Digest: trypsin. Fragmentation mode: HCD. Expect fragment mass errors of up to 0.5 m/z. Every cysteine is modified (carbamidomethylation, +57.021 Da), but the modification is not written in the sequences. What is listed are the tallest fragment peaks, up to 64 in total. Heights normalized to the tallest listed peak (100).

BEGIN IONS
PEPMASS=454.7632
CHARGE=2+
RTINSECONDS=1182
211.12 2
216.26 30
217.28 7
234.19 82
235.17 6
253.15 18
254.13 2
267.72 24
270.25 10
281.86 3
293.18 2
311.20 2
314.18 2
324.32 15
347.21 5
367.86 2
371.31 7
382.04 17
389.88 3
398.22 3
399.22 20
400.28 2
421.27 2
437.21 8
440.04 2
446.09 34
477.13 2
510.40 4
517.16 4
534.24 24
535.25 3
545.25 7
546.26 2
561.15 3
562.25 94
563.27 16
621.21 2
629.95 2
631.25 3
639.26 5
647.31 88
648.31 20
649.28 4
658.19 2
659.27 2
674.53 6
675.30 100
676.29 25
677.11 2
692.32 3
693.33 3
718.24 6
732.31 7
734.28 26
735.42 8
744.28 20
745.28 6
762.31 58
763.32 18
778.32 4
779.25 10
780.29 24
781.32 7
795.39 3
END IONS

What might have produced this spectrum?
IREYISK (0.99)

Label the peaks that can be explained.
675.30 = b5, 562.25 = b4, 234.19 = y2, 762.31 = b6, 446.09 = parent-H2O^2, 676.29 = b5 13C, 534.24 = a4, 399.22 = b3, 744.28 = b6-H2O, 253.15 = b2-NH3, 763.32 = b6 13C, 563.27 = b4 13C, 270.25 = b2, 545.25 = b4-NH3, 371.31 = a3, 639.26 = y5, 347.21 = y3, 510.40 = y4, 795.39 = y6, 621.21 = y5-H2O, 400.28 = b3 13C, 546.26 = b4-NH3 13C

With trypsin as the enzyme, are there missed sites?
1: after R2.

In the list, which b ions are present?
b2, b3, b4, b5 and b6.

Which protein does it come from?
Small ribosomal subunit protein uS3 (rpsC, P21465), residues 38 to 44.